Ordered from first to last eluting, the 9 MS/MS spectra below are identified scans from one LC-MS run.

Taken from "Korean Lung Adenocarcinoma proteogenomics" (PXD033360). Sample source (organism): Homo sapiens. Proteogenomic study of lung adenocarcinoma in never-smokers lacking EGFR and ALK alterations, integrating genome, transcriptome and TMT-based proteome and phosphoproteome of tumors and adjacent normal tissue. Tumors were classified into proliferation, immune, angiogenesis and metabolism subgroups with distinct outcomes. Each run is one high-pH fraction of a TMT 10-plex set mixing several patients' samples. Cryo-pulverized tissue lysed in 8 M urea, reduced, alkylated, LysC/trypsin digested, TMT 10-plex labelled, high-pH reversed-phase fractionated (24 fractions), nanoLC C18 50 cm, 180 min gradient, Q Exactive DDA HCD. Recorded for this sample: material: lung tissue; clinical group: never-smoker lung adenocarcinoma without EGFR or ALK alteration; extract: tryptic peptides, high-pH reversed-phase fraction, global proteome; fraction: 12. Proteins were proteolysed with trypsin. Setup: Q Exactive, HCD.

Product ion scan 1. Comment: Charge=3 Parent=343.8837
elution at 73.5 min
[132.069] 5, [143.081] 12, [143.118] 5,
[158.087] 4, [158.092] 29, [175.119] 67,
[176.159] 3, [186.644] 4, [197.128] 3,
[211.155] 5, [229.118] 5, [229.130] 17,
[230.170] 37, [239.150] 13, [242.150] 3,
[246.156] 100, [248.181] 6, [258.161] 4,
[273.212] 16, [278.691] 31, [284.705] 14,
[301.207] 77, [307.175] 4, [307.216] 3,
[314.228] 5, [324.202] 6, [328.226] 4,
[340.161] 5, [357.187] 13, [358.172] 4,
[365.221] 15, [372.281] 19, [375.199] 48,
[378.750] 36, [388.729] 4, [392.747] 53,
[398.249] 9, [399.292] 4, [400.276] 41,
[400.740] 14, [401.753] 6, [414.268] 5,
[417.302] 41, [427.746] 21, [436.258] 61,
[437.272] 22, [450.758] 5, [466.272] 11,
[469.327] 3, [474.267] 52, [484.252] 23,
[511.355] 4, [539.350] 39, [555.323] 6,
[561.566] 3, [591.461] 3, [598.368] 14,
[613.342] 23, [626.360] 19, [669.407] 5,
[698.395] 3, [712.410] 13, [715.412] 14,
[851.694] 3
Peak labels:
175.119,y1 +R
246.156,y2 +A
375.199,y3 +E
474.267,y4 +V
365.221,y6++ +VR
301.207,b1 +[TMT6plex]-A
400.276,b2 +V
278.691,b3++ +R
328.226,b4++ +V
392.747,b5++ +E
158.092,y1-NH3
229.130,y2-NH3
357.187,y3-H2O
358.172,y3-NH3
613.342,y5-NH3
307.175,y5-NH3++
712.410,y6-NH3
539.350,b3-NH3
273.212,a1
372.281,a2
229.118,int. VE
230.170,whole tag
Best match: [TMT6plex]-AVRVEAR (confidence 0.99)
Precursor mass error: -0.1 ppm
Bond coverage: 6 of 6
From protein: IgGFc-binding protein (FCGBP, Q9Y6R7)
Protein's organism: Homo sapiens
Residues the ladder does not order: none

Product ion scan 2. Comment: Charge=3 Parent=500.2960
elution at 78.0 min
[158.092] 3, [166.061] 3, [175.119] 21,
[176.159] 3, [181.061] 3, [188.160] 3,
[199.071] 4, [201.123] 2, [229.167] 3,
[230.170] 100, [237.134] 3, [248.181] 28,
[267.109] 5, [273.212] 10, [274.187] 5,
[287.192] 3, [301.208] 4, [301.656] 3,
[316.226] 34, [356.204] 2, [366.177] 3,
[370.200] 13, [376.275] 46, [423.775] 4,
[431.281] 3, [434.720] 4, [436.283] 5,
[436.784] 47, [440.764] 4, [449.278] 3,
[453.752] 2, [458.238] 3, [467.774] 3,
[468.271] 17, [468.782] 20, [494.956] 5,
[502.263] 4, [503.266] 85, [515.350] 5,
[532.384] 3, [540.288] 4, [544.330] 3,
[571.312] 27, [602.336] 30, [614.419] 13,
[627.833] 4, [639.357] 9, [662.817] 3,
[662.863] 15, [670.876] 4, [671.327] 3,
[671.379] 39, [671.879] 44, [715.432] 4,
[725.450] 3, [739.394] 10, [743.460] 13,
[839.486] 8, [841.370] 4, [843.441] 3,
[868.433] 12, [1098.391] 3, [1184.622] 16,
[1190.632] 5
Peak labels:
376.275,y1 +K[TMT6plex]
316.226,y3++ +VR
449.278,y5++ +HE
301.208,b1 +[TMT6plex]-A
503.266,b3 +SD
602.336,b4 +V
739.394,b5 +H
370.200,b5++
868.433,b6 +E
434.720,b6++
515.350,y2-NH3
614.419,y3-NH3
743.460,y4-NH3
440.764,y5-NH3++
273.212,a1
366.177,int. VHE
230.170,whole tag
Best match: [TMT6plex]-ASDVHEVRK[TMT6plex] (confidence 0.99)
Precursor mass error: -0.5 ppm
Bond coverage: 6 of 8
From protein: Pyruvate kinase PKM (PKM, P14618)
Protein's organism: Homo sapiens
Residues the ladder does not order: S2-D3, V7-R8

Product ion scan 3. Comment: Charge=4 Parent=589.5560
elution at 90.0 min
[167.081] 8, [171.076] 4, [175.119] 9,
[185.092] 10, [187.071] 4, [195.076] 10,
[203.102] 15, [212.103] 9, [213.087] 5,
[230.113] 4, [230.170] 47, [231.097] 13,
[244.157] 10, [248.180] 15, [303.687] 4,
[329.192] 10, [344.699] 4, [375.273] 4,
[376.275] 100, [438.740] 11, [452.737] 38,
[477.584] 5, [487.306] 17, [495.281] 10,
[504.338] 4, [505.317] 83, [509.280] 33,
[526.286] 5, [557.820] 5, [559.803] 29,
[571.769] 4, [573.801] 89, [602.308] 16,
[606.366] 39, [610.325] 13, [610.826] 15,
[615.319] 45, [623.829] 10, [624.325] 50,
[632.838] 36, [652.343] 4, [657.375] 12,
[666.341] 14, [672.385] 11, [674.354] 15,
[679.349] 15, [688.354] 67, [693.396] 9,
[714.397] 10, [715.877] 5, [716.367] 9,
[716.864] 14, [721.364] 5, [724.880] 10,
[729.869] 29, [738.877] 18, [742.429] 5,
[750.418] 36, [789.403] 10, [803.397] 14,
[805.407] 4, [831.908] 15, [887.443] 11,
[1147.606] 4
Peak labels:
376.275,y1 +K[TMT6plex]
505.317,y2 +E
606.366,y3 +T
303.687,y3++
693.396,y4 +S
750.418,y5 +G
344.699,b4++
452.737,b6++ +SE
509.280,b7++ +I
573.801,b8++ +E
624.325,b9++ +T
688.354,b10++ +Q
738.877,b11++ +T
803.397,b12++ +E
831.908,b13++ +G
487.306,y2-H2O
244.157,y2-H2O++
887.443,b6-NH3
615.319,b9-H2O++
679.349,b10-H2O++
729.869,b11-H2O++
187.071,int. EG
203.102,int. ET-CO
212.103,int. TQ-H2O
213.087,int. ET-H2O
230.113,int. TQ
231.097,int. ET
230.170,whole tag
Best match: [TMT6plex]-TSNRSEIETQTEGSTEK[TMT6plex] (confidence 0.99)
Precursor mass error: -0.8 ppm
Bond coverage: 12 of 16
From protein: Optineurin (OPTN, Q96CV9)
Protein's organism: Homo sapiens
Residues the ladder does not order: T1-R4, S5-E6

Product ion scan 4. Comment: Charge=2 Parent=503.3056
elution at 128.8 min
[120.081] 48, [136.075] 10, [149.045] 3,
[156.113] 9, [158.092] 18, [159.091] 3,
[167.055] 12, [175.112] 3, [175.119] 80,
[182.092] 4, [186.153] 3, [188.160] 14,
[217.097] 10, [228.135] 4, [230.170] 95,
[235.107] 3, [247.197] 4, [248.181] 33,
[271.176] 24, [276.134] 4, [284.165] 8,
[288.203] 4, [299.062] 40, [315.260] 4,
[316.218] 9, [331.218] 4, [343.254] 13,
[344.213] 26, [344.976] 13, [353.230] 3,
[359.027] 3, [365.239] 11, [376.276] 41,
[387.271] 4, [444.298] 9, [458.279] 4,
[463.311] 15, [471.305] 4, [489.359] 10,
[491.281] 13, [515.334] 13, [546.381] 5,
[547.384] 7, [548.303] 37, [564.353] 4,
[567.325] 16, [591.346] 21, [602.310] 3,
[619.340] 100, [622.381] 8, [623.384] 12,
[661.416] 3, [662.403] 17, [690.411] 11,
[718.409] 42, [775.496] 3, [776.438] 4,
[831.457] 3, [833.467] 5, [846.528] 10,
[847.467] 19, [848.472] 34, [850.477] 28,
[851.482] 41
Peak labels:
175.119,y1 +R
288.203,y2 +L
387.271,y3 +V
515.334,y5 +GA
662.403,y6 +F
344.213,b1 +[TMT6plex]-N
491.281,b2 +F
548.303,b3 +G
619.340,b4 +A
718.409,b5 +V
158.092,y1-NH3
271.176,y2-NH3
602.310,b4-NH3
316.218,a1
591.346,a4
690.411,a5
228.135,int. GAV
276.134,int. FGA
120.081,F immonium
230.170,whole tag
Best match: [TMT6plex]-NFGAVLR (confidence 0.99)
Precursor mass error: -0.4 ppm
Bond coverage: 6 of 6
From protein: rRNA methyltransferase 1, mitochondrial (MRM1, Q6IN84)
Protein's organism: Homo sapiens
Residues the ladder does not order: none

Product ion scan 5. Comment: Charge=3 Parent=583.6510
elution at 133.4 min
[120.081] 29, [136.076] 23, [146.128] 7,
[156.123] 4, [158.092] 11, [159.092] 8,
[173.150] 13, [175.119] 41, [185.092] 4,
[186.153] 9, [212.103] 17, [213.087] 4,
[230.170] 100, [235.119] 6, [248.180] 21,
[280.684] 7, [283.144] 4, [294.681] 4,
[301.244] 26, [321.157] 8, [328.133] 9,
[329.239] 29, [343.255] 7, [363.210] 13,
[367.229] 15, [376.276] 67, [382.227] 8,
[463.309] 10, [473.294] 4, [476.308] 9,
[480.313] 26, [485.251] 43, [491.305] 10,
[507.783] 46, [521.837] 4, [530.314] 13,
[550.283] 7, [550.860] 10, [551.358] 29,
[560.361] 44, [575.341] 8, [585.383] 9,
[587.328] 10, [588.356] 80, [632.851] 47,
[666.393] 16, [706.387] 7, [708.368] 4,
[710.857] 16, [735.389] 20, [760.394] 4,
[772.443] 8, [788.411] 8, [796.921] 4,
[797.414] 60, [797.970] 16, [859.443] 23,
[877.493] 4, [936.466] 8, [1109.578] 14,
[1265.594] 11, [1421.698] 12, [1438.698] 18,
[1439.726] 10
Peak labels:
175.119,y1 +R
485.251,y3 +FY
507.783,y6++ +GK[TMT6plex]D
710.857,y10++
329.239,b1 +[TMT6plex]-V
476.308,b2 +F
735.389,b5 +SGD
575.341,b7++ +GK[TMT6plex]
632.851,b8++ +D
706.387,b9++ +F
158.092,y1-NH3
321.157,y2-NH3
301.244,a1
530.314,int. DGK[TMT6plex]
120.081,F immonium
136.076,Y immonium
230.170,whole tag
Best match: [TMT6plex]-VFSGDGK[TMT6plex]DFYR (confidence 0.99)
Precursor mass error: +0.7 ppm
Bond coverage: 7 of 10
From protein: Complement component C7 (C7, P10643)
Protein's organism: Homo sapiens
Residues the ladder does not order: S3-D5, G6-K7

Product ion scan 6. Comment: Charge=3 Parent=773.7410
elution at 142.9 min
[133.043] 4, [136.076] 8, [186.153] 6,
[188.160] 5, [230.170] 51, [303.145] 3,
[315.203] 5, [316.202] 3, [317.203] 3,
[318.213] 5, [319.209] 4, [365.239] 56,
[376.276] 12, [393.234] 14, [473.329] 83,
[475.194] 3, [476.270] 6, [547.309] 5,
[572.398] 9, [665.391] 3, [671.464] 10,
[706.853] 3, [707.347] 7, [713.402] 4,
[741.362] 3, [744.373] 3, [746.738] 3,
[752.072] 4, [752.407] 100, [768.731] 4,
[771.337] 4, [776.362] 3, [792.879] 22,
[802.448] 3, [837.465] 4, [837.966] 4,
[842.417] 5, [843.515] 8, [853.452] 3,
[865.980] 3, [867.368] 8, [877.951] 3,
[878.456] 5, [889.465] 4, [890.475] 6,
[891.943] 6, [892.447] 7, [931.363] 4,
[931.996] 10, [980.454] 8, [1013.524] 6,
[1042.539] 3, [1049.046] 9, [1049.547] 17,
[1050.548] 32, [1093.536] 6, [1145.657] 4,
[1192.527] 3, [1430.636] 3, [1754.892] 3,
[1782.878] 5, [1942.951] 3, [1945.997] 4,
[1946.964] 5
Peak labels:
376.276,y1 +K[TMT6plex]
473.329,y2 +P
572.398,y3 +V
671.464,y4 +V
843.515,y6 +GD
890.475,y13++
393.234,b1 +[TMT6plex]-Y
771.337,b4 +M[Oxidation]AC[Carbamidomethyl]
931.363,b5 +C[Carbamidomethyl]
1145.657,y8-NH3
476.270,b2-CH4SO
547.309,b3-CH4SO
867.368,b5-CH4SO
980.454,b6-CH4SO
1093.536,b7-CH4SO
1782.878,b13-CH4SO
365.239,a1
752.407,p-CH4SO+++
133.043,C(cam) immonium
136.076,Y immonium
230.170,whole tag
Best match: [TMT6plex]-YM[Oxidation]AC[Carbamidomethyl]C[Carbamidomethyl]LLYRGDVVPK[TMT6plex] (confidence 0.99)
Precursor mass error: +0.9 ppm
Bond coverage: 9 of 14
Residues the ladder does not order: A3-C4, L6-R9, G10-D11

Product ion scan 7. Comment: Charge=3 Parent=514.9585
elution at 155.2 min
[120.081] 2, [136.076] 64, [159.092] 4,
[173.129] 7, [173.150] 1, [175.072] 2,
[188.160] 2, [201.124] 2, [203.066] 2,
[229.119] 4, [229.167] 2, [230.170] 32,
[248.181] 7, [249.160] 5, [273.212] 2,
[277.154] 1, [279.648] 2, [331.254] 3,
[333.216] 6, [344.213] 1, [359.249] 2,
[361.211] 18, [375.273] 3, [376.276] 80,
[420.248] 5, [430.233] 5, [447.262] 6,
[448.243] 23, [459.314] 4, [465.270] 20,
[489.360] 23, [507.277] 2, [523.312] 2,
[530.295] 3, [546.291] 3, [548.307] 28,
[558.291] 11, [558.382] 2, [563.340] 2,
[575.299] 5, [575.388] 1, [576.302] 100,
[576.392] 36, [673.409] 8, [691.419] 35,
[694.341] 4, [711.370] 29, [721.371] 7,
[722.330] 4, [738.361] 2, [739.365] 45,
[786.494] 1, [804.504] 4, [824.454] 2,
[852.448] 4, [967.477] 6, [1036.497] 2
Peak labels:
376.276,y1 +K[TMT6plex]
489.360,y2 +L
576.392,y3 +S
691.419,y4 +D
804.504,y5 +L
361.211,b1 +[TMT6plex]-M
448.243,b2 +S
576.302,b3 +Q
739.365,b4 +Y
852.448,b5 +L
967.477,b6 +D
359.249,y1-NH3
558.382,y3-H2O
673.409,y4-H2O
786.494,y5-H2O
430.233,b2-H2O
558.291,b3-H2O
1036.497,b7-H2O
333.216,a1
420.248,a2
711.370,a4
824.454,a5
173.129,int. SL-CO
175.072,int. DS-CO
201.124,int. SL
203.066,int. DS
229.119,int. LD
249.160,int. YL-CO
277.154,int. YL
136.076,Y immonium
230.170,whole tag
Best match: [TMT6plex]-MSQYLDSLK[TMT6plex] (confidence 0.99)
Precursor mass error: +0.5 ppm
Bond coverage: 8 of 8
From protein: NADH-cytochrome b5 reductase 1 (CYB5R1, Q9UHQ9)
Protein's organism: Homo sapiens
Residues the ladder does not order: none

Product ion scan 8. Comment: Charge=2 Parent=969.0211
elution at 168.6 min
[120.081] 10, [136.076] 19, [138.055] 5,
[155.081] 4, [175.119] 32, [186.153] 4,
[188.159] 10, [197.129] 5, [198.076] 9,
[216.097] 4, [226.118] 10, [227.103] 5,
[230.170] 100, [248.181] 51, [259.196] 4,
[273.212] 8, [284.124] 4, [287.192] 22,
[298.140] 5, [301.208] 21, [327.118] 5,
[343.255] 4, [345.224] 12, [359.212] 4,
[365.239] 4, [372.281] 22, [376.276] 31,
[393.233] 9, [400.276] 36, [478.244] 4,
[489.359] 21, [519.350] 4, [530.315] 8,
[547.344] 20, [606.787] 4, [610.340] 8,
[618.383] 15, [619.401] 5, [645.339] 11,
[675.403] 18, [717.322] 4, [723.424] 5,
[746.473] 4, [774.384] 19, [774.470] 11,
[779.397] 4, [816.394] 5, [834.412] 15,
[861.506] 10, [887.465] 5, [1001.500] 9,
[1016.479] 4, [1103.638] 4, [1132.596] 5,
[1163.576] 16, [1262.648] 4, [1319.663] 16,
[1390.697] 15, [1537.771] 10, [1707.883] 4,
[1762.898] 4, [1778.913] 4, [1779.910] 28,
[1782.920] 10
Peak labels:
175.119,y1 +R
834.412,y7
1163.576,y10 +SLE
1262.648,y11 +V
1319.663,y12 +G
1390.697,y13 +A
1537.771,y14 +F
287.192,b1 +[TMT6plex]-G
400.276,b2 +L
547.344,b3 +F
618.383,b4 +A
675.403,b5 +G
774.470,b6 +V
861.506,b7 +S
1103.638,b9 +LE
816.394,y7-H2O
259.196,a1
372.281,a2
519.350,a3
746.473,a6
120.081,F immonium
230.170,whole tag
Best match: [TMT6plex]-GLFAGVSLEGSC[Carbamidomethyl]LIER (confidence 0.99)
Precursor mass error: -0.7 ppm
Bond coverage: 9 of 15
From protein: SH3 domain-containing YSC84-like protein 1 (SH3YL1, Q96HL8)
Protein's organism: Homo sapiens
Residues the ladder does not order: L8-E9, G10-E15

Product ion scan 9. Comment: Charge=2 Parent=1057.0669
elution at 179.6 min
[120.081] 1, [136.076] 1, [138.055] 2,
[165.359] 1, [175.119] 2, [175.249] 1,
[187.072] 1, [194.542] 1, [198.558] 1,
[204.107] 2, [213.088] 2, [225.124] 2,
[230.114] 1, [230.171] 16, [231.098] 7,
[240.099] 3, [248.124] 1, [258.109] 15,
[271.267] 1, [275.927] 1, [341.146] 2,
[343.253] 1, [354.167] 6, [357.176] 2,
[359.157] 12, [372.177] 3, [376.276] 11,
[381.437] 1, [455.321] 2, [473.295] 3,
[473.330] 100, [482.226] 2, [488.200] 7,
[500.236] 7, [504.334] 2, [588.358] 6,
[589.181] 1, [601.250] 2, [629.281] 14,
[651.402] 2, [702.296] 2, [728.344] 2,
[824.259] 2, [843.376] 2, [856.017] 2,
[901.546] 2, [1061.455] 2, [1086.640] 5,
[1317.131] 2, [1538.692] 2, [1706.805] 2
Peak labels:
376.276,y1 +K[TMT6plex]
473.330,y2 +P
588.358,y3 +D
1086.640,y8
372.177,b3 +[Acetyl]-VTE
500.236,b4 +Q
629.281,b5 +E
728.344,b6 +V
843.376,b7 +D
455.321,y2-H2O
225.124,b2-H2O
354.167,b3-H2O
482.226,b4-H2O
187.072,int. DA
213.088,int. DP
230.114,int. QT
231.098,int. TE
240.099,int. EQ-H2O
258.109,int. EQ
341.146,int. TEQ-H2O
357.176,int. QEV
359.157,int. TEQ
488.200,int. TEQE
230.171,whole tag
Best match: [Acetyl]-VTEQEVDAIGQTLVDPK[TMT6plex] (confidence 0.99)
Precursor mass error: +1.9 ppm
Bond coverage: 9 of 16
From protein: Deoxyhypusine hydroxylase (DOHH, Q9BU89)
Protein's organism: Homo sapiens
Residues the ladder does not order: V1-E3, A8-I9, G10-V14